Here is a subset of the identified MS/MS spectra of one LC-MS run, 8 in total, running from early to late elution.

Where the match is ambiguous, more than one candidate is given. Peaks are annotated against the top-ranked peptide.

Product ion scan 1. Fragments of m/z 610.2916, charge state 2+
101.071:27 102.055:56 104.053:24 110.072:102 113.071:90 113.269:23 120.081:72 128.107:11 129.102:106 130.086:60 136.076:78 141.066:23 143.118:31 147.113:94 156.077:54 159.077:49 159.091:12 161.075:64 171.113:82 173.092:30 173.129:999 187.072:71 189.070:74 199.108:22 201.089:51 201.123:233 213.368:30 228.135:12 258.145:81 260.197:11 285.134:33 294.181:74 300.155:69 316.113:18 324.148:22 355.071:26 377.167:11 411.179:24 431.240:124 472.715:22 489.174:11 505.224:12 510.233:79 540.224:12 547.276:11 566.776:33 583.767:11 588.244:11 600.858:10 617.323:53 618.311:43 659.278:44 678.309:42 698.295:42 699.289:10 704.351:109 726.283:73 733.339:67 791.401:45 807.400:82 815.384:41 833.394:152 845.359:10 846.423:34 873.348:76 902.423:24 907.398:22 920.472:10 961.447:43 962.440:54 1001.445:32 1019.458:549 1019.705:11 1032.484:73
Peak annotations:
immonium E: 102.055
immonium H: 110.072
immonium F: 120.081
y1-H2O: 129.102
y1-NH3: 130.086
LG-CO internal: 143.118
y1: 147.113
GE-CO internal: 159.077
immonium W: 159.091
LG internal: 171.113
a2: 173.129
GE internal: 187.072
b2: 201.123
b3: 258.145
HF internal: 285.134
y2: 294.181
LGE internal: 300.155
GEE internal: 316.113
WH internal: 324.148
SWH internal: 411.179
y3: 431.240
y7-H2O 2+: 472.715
y8 2+: 510.233
y9 2+: 566.776
y4: 617.323
y5: 704.351
y6-H2O: 815.384
y6: 833.394
y7: 962.440
y8-H2O: 1001.445
y8: 1019.458
Possible peptides: {"SLGEESWHFK": 0.99}
Modified residues: none
Chemical formula: C56H78N14O17
Precursor mass error: +1.4 ppm
Protein's organism: Mus musculus
Residues the ladder does not order: none
Probably mixed in: GMADIDIQDDK, charge 2, m/z 610.78; its peaks: b2 189.070, y3 377.167, y4 505.224, y5 618.311, y6 733.339, y7 846.423, y8 961.447, y9 1032.484

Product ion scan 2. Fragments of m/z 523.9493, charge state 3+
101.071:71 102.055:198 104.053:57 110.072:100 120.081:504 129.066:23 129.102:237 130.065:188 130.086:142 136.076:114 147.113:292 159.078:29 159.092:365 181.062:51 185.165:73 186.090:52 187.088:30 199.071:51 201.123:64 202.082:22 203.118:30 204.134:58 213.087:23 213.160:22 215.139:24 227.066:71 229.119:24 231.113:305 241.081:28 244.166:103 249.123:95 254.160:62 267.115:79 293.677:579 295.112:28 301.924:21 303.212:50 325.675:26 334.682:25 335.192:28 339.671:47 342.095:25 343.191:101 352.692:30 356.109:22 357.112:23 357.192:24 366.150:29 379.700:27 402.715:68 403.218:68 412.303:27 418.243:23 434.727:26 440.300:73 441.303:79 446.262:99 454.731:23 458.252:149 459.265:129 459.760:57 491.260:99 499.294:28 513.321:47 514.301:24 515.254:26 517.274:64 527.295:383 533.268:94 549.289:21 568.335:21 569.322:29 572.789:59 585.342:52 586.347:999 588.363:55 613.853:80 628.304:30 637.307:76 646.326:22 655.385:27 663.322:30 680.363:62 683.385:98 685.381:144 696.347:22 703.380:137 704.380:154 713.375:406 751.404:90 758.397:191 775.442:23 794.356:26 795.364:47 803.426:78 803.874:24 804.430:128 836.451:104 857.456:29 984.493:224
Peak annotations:
immonium Q: 101.071
a1: 102.055
y1-H2O: 129.102
y1-NH3: 130.086
y1: 147.113
immonium W: 159.092
DP internal: 213.087
PR internal: 254.160
y4 2+: 293.677
RW internal: 343.191
b5 2+: 357.192
y6 2+: 379.700
b4: 527.295
y4-H2O: 568.335
y4-NH3: 569.322
y4: 586.347
a5: 685.381
b5-NH3: 696.347
b5: 713.375
y6: 758.397
y7: 857.456
b8: 984.493
Possible peptides: {"ERIQWVGDPRWK": 0.90}
Modified residues: none
Chemical formula: C72H108N22O18
Precursor mass error: +3.1 ppm
Protein's organism: Mus musculus
Residues the ladder does not order: E1-Q4, G7-D8, P9-W11
Probably mixed in: M[Oxidation]FASFPTTK, charge 2, m/z 523.25; its peaks: b2 295.112, b3 366.150, y4 446.262, y6 680.363, y7 751.404

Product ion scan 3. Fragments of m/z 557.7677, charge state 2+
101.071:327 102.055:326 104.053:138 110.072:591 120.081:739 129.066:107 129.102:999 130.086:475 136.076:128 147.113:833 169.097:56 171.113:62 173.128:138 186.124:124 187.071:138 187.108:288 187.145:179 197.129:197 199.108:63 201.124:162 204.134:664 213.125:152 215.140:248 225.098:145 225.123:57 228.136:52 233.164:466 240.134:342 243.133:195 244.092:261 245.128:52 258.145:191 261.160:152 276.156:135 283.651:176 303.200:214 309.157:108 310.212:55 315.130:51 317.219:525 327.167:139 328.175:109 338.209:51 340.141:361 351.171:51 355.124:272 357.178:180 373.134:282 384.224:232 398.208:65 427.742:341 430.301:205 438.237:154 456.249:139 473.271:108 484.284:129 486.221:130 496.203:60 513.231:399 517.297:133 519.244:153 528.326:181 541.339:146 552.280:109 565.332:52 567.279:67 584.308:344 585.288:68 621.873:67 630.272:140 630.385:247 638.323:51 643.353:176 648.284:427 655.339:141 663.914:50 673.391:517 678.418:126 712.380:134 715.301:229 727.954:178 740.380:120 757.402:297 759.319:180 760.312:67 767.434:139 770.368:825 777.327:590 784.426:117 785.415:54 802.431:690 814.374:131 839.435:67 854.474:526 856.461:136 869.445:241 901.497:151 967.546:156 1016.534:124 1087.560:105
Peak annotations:
immonium Q: 101.071
immonium E: 102.055
y1-H2O: 129.102
y1-NH3: 130.086
y1: 147.113
a2: 197.129
b2: 225.123
y2-H2O: 258.145
y2: 276.156
a3: 310.212
b3: 338.209
y4: 519.244
y5-H2O: 630.272
y5: 648.284
y6-H2O: 759.319
y6-NH3: 760.312
y6: 777.327
Possible peptides: {"[Gln->pyro-Glu]-QLLEENEEK": 0.99}
Modified residues: cyclisation to pyroglutamate on the N-terminus
Chemical formula: C47H75N11O20
Precursor mass error: +1.7 ppm
Protein's organism: Mus musculus
Residues the ladder does not order: Q1-L2, N6-E7
Probably mixed in: HWPFM[Oxidation]VVNDAGRPK, charge 3, m/z 557.28; its peaks: y5 528.326, y6 643.353, b5 715.301, b6 814.374, y8 856.461

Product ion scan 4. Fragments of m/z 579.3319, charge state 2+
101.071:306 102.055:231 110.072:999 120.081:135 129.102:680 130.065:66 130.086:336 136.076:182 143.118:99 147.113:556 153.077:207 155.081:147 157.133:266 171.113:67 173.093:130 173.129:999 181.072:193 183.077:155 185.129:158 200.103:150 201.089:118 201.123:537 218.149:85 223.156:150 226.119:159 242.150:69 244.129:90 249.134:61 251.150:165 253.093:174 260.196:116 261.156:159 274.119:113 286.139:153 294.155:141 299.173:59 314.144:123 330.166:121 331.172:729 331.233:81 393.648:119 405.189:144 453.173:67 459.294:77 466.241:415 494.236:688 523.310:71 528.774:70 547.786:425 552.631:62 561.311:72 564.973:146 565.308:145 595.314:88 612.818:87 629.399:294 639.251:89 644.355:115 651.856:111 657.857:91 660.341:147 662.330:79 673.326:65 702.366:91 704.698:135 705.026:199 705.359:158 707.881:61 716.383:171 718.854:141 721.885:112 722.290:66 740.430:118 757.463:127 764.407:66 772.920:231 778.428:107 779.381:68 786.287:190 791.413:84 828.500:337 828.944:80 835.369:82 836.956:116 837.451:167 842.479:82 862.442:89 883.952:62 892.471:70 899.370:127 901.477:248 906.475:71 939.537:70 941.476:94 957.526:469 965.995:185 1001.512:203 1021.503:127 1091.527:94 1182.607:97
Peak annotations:
immonium Q: 101.071
immonium E: 102.055
y1-H2O: 129.102
y1-NH3: 130.086
y1: 147.113
a2: 173.129
b2: 201.123
y2: 218.149
QGL internal: 299.173
b3: 330.166
y3: 331.233
y4: 459.294
y6: 629.399
y7-NH3: 740.430
y7: 757.463
y8: 828.500
y9-H2O: 939.537
y9: 957.526
Possible peptides: {"SLEAQGLQLAK": 0.99}
Modified residues: none
Chemical formula: C50H88N14O17
Precursor mass error: +3.5 ppm
Protein's organism: Mus musculus
Residues the ladder does not order: S1-L2, G6-L7
Probably mixed in: HDEAWM[Oxidation]ILK, charge 2, m/z 579.78; its peaks: b2 253.093, y2 260.196, b4 453.173, b5 639.251, b6 786.287, b7 899.370, y7 906.475, y8 1021.503

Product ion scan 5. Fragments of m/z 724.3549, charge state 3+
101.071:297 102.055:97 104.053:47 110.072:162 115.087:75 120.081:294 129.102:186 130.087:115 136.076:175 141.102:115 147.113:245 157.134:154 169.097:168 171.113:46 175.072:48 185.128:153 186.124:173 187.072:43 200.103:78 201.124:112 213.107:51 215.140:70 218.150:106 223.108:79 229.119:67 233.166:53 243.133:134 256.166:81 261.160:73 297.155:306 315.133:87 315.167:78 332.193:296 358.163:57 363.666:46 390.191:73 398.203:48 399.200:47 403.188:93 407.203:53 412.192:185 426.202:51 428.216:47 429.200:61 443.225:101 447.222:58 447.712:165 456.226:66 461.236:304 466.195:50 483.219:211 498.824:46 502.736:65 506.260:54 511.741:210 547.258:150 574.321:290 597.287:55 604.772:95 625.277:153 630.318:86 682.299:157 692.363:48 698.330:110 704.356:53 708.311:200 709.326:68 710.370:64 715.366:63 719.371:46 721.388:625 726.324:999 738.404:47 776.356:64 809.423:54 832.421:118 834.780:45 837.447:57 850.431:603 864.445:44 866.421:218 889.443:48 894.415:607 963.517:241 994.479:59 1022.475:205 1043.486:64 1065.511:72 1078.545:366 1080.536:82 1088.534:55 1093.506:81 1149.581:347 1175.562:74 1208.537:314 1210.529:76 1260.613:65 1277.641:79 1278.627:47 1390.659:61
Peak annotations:
immonium Q: 101.071
immonium E: 102.055
immonium M: 104.053
immonium F: 120.081
y1-H2O: 129.102
y1-NH3: 130.087
immonium Y: 136.076
PA-CO internal: 141.102
y1: 147.113
PA internal: 169.097
AD internal: 187.072
AQ internal: 200.103
y2-NH3: 201.124
LE-CO internal: 215.140
y2: 218.150
a2: 223.108
DL internal: 229.119
FL-CO internal: 233.166
LE internal: 243.133
FL internal: 261.160
PAQ internal: 297.155
QAD internal: 315.133
y3-NH3: 315.167
y3: 332.193
DLE internal: 358.163
b6 2+: 363.666
TPAQ internal: 398.203
b7-H2O 2+: 403.188
b3: 407.203
b7 2+: 412.192
QADL internal: 428.216
ADLE internal: 429.200
y4-H2O: 443.225
b8 2+: 447.712
y4: 461.236
PAQAD internal: 483.219
b9-H2O 2+: 502.736
b9 2+: 511.741
b10 2+: 547.258
y5: 574.321
b11 2+: 604.772
b5: 625.277
y11-H2O 2+: 630.318
a6: 698.330
y6-NH3: 704.356
b6-H2O: 708.311
y6: 721.388
b6: 726.324
y7-H2O: 832.421
y7: 850.431
a8: 866.421
b8: 894.415
y8: 963.517
a9: 994.479
b9: 1022.475
a10: 1065.511
y9: 1078.545
b10: 1093.506
y10: 1149.581
b11: 1208.537
y11-NH3: 1260.613
y11: 1277.641
Possible peptides: {"SYRSMTPAQADLEFLENAK": 0.99}
Modified residues: none
Chemical formula: C94H147N25O32S
Precursor mass error: +2.9 ppm
Protein's organism: Mus musculus
Residues the ladder does not order: S1-R3, S4-M5

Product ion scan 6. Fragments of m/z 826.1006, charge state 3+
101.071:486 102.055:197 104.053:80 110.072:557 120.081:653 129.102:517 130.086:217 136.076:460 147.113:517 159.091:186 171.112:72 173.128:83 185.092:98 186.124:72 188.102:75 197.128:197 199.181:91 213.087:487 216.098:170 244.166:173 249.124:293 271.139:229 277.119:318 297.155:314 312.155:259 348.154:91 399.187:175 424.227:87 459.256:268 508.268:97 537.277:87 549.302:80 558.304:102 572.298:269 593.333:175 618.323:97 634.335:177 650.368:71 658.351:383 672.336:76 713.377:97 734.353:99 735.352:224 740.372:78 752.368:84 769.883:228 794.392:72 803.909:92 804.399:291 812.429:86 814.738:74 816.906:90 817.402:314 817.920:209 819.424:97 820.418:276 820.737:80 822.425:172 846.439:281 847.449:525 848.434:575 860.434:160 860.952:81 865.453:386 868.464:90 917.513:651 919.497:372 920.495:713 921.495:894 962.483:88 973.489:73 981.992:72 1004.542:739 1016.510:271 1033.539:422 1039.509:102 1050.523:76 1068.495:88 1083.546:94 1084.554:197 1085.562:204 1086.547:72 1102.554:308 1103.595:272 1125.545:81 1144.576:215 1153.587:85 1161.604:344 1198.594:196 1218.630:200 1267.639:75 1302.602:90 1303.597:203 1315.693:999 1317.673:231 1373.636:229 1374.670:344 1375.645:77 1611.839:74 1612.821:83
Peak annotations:
a1: 101.071
immonium E: 102.055
immonium H: 110.072
immonium F: 120.081
y1-H2O: 129.102
y1-NH3: 130.086
y1: 147.113
AV internal: 171.112
SP internal: 185.092
a2: 188.102
PD internal: 213.087
b2: 216.098
FE-CO internal: 249.124
FE internal: 277.119
PAQ internal: 297.155
b3-NH3: 312.155
FEA internal: 348.154
PDVS internal: 399.187
b8-H2O 2+: 424.227
y8 2+: 459.256
b10-H2O 2+: 508.268
b11-H2O 2+: 572.298
y5: 593.333
y12 2+: 658.351
PNIFEA internal: 672.336
y13-H2O 2+: 713.377
b7-H2O: 734.353
b7-NH3: 735.352
b7: 752.368
parent-NH3 3+: 820.418
b8-H2O: 847.449
b8-NH3: 848.434
b8: 865.453
y8: 917.513
y9: 1004.542
b10-NH3: 1016.510
b10: 1033.539
y10: 1103.595
b11-NH3: 1144.576
b11: 1161.604
y11: 1218.630
y12: 1315.693
y15: 1611.839
Possible peptides: {"QSLAQSHLPAQPDVSPNIFEAVK": 0.99}
Modified residues: none
Chemical formula: C110H174N30O35
Precursor mass error: +1.7 ppm
Protein's organism: Mus musculus
Residues the ladder does not order: Q1-S2, L3-H7, P9-A10, P16-I18, F19-V22

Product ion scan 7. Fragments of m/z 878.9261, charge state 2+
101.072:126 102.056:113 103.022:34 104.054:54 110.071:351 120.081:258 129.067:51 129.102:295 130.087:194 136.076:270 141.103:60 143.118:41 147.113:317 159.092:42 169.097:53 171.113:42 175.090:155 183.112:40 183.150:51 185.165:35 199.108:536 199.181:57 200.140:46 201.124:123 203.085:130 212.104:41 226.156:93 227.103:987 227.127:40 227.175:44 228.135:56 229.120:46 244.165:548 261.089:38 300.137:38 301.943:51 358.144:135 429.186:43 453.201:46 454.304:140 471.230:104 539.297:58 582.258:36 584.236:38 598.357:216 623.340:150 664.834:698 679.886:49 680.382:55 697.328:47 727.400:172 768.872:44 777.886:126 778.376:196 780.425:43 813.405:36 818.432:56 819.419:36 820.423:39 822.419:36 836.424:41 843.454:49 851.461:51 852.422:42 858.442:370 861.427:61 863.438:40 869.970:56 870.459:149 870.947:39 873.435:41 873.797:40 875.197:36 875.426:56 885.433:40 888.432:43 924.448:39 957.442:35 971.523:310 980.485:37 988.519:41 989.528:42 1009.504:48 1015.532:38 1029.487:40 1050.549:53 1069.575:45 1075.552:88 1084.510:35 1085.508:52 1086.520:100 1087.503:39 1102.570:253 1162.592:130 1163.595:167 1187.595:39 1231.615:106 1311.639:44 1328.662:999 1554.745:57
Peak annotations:
immonium E: 102.056
immonium M: 104.054
y1-H2O: 129.102
y1-NH3: 130.087
AP-CO internal: 141.103
y1: 147.113
AP internal: 169.097
a2: 175.090
PE-CO internal: 199.108
b2: 203.085
y2-H2O: 226.156
PE internal: 227.103
y2: 244.165
EM internal: 261.089
b3: 300.137
PEM internal: 358.144
b4: 429.186
PEPE internal: 453.201
y4: 454.304
PEML internal: 471.230
PEPEM internal: 584.236
y6: 598.357
y12 2+: 664.834
PEPEML internal: 697.328
y7: 727.400
y14-H2O 2+: 768.872
y14 2+: 777.886
y15 2+: 813.405
y8: 858.442
y9: 971.523
y10: 1102.570
y11: 1231.615
y12-NH3: 1311.639
y12: 1328.662
y14: 1554.745
Possible peptides: {"MAPEPEMLMEGSPLPK": 0.90}
Modified residues: none
Chemical formula: C76H125N17O24S3
Precursor mass error: +7.5 ppm
Protein's organism: Mus musculus
Residues the ladder does not order: G11-S12, P13-L14

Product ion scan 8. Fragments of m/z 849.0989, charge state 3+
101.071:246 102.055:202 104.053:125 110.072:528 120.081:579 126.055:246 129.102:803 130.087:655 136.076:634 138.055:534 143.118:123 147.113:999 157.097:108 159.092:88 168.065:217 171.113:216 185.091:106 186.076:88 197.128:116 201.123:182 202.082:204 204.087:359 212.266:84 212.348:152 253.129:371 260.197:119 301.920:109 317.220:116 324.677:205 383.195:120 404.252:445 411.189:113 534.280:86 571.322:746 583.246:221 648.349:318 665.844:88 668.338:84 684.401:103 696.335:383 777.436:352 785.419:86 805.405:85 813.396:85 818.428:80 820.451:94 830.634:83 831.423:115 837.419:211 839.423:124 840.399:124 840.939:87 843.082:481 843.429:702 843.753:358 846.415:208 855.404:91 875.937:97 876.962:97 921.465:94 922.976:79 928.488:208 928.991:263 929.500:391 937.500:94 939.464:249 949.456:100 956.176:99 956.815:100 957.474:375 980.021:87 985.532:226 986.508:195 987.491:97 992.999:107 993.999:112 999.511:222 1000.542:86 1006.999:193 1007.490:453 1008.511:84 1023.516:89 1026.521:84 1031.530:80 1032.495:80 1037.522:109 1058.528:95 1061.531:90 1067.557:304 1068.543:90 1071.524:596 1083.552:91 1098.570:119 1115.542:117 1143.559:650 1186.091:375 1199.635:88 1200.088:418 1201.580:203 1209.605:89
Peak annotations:
immonium E: 102.055
immonium M: 104.053
immonium F: 120.081
y1-H2O: 129.102
y1-NH3: 130.087
immonium Y: 136.076
y1: 147.113
y2: 260.197
y3: 317.220
y4: 404.252
b12 2+: 665.844
parent-H2O 3+: 843.082
parent-NH3 3+: 843.429
b16 2+: 875.937
y9-H2O: 921.465
y17 2+: 922.976
b17 2+: 957.474
b18 2+: 1006.999
y10-H2O: 1068.543
b19 2+: 1071.524
b21 2+: 1143.559
b22 2+: 1200.088
Possible peptides: {"MANRDLLSSVSREFSGYVESGLK": 0.90}
Modified residues: none
Chemical formula: C109H177N31O37S
Precursor mass error: +4.2 ppm
Protein's organism: Mus musculus
Residues the ladder does not order: M1-L6, L7-R12, E13-G16

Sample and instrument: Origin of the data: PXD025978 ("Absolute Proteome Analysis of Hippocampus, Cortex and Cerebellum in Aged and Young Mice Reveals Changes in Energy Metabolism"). Species: Mus musculus. Protease used: trypsin. The fragmentation method was HCD, and the measurements were made on Q Exactive HF.